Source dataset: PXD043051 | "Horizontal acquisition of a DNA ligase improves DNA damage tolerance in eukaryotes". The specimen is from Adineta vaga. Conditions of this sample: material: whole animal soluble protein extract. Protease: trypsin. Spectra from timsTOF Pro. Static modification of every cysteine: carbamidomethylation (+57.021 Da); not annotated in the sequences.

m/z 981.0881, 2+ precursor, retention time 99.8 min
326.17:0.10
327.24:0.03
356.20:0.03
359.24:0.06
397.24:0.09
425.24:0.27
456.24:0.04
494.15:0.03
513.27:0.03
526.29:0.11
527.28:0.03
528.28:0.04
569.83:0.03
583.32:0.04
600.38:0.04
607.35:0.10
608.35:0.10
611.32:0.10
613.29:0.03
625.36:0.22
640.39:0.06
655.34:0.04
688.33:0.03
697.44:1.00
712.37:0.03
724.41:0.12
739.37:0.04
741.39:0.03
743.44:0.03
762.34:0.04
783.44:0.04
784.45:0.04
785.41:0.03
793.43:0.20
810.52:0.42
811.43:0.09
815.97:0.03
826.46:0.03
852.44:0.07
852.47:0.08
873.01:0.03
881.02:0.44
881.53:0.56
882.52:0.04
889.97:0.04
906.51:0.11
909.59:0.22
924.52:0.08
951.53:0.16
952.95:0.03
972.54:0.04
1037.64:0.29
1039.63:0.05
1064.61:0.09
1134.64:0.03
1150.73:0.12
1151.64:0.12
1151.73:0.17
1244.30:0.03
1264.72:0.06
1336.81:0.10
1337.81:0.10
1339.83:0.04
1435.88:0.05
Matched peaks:
359.24	y3
600.38	y5
697.44	y6
810.52	y7
909.59	y8
1037.64	y9
1150.73	y10
1336.81	y11
1435.88	y12
881.02	y15++
397.24	b4
526.29	b5
625.36	b6
811.43	b7
924.52	b8
1151.64	b10
1264.72	b11
607.35	b6-H2O
793.43	b7-H2O
906.51	b8-H2O
783.44	a7
326.17	int. PVE
425.24	int. VPVE
528.28	int. EVWL
611.32	int. PVEVW
724.41	int. PVEVWL
881.53	y15++ isotope
1337.81	y11 isotope
Potential peptides:
#1 TVPVEVWLQVLPQLIAR | 99%
PTMs: none; Elemental formula: C93H153N23O23; Monoisotopic mass: 1960.1510 Da; Mass error: +5.4 ppm; Cleavages seen: 11 of 16; Stretches of unproven order: T1-V2, P3-V4, Q13-L14, I15-R17